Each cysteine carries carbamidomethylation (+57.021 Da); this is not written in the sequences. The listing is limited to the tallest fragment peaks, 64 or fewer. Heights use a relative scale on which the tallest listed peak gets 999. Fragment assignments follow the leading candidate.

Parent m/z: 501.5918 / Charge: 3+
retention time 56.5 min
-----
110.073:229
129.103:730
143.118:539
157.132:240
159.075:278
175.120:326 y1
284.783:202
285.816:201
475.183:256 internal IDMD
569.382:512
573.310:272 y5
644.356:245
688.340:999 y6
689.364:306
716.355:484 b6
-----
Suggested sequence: KIDMDLVDAQQAR, 0.90
Modified residues: none; Monoisotopic mass: 1501.7559 Da; Error: -1.5 ppm; Share of listed intensity explained: 40%; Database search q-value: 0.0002; Protein match: DNA topoisomerase 1 (topA, A0A0H2ZPV8); Species: Streptococcus pneumoniae; Stretches of unproven order: K1-L6, A9-A12

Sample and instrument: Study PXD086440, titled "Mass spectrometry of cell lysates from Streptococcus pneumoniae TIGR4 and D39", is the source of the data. Species in the dataset: Streptococcus pneumoniae TIGR4 and Streptococcus pneumoniae D39. Protease for the digest: trypsin. Acquisition was done on Q Exactive HF.